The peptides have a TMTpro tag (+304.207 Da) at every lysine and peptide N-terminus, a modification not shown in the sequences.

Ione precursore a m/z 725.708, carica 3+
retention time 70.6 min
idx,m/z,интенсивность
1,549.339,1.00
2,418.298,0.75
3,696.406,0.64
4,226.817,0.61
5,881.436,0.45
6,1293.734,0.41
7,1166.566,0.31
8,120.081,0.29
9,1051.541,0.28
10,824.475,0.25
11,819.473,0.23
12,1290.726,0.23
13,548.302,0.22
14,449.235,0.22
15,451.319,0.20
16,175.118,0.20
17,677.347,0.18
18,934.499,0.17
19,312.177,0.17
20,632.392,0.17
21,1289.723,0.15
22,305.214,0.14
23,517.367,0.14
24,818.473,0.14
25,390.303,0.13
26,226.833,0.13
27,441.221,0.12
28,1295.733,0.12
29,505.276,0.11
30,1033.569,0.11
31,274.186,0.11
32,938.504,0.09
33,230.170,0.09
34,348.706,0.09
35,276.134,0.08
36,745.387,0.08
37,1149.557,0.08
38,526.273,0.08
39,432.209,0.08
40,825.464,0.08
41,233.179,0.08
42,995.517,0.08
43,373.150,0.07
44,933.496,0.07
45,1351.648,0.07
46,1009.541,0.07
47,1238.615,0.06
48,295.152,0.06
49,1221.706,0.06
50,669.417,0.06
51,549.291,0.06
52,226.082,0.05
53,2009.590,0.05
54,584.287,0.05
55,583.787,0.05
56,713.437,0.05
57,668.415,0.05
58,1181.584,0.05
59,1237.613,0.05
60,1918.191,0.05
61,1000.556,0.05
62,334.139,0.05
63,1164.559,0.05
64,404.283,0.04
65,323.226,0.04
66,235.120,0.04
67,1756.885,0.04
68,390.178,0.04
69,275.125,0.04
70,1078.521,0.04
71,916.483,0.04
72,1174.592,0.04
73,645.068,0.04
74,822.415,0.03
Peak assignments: y1+ +R (175.118); y2+ +H (312.177); y3+ +H (449.235); y4+ +V (548.302); y5+ +E (677.347); y7+ +GF (881.436); y7++ (441.221); y9+ +GL (1051.541); y9++ (526.273); y10+ +N(deam) (1166.566); y10++ (583.787); y11+ +A (1237.613); y12+ +N (1351.648); b1+ +I (418.298); b2+ +M (549.339); b3+ +F (696.406); b5+ +QN (938.504); b6+ +A (1009.541); b8+ +N(deam)G (1181.584); y2-NH3+ (295.152); y3-NH3+ (432.209); b8-NH3+ (1164.559); a1+ (390.303); a3+ (668.415); internal-HH (275.125); internal-FQ (276.134); internal-GFE (334.139); internal-FQN (390.178); imm. F (120.081); whole tag (305.214); y10++ 13C (584.287); y11+ 13C (1238.615)
Top candidate: IMFQNAN(deam)GLGFEVHHR
How sure: secure, 99%
Modified residues: deamidation on N7
Calculated mass: 2174.1016 Da
Share of listed intensity explained: 56%
Protein: Mpl protein (mpl, Q6MLQ5)
Residues: 241-256
Organism: Bdellovibrio bacteriovorus
Observed mass: 2174.102 Da
Order taken from the database: G10-F11

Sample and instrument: The peptides result from digestion with trypsin. Instrument of acquisition: Orbitrap Fusion Lumos.